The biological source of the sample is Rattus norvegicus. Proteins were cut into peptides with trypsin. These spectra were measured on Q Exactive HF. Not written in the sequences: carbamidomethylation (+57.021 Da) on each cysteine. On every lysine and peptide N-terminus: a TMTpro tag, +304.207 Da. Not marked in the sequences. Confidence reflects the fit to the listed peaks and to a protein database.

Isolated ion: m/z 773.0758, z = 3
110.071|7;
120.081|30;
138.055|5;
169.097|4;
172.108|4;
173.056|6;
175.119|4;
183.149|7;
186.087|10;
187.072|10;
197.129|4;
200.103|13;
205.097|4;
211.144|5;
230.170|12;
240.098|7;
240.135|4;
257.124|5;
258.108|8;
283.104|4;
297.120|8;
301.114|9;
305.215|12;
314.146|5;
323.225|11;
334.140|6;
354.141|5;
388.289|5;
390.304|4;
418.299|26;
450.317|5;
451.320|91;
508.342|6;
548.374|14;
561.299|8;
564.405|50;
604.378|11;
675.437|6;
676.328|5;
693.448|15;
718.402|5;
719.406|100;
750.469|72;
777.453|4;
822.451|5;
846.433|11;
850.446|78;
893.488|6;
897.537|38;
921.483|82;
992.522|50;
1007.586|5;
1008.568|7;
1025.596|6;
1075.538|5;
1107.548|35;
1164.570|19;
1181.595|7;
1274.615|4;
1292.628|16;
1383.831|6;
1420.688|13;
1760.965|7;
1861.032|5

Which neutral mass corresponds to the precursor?
The value is 2316.206 Da, the product of (m/z − 1.00728) and 3.

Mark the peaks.
* 451.320 = y1 +K
* 564.405 = y2 +I
* 693.448 = y3 +E
* 750.469 = y4 +G
* 897.537 = y5 +F
* 1025.596 = y6 +Q
* 418.299 = b1 +L
* 604.378 = b2 +W
* 719.406 = b3 +D
* 850.446 = b4 +M
* 921.483 = b5 +A
* 992.522 = b6 +A
* 1107.548 = b7 +D
* 1164.570 = b8 +G
* 1292.628 = b9 +Q
* 1420.688 = b10 +Q
* 675.437 = y3-H2O
* 1007.586 = y6-H2O
* 1008.568 = y6-NH3
* 1274.615 = b9-H2O
* 390.304 = a1
* 822.451 = a4
* 893.488 = a5
* 173.056 = DG internal
* 186.087 = GQ internal
* 187.072 = AD internal
* 205.097 = FG internal
* 257.124 = QQ internal
* 258.108 = AAD internal
* 301.114 = DGQ internal
* 314.146 = GQQ internal
* 334.140 = FGE internal
* 120.081 = immonium F
* 305.215 = cleaved tag

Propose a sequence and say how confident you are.
LWDMAADGQQFGEIK
Assignment confidence: confident, 99%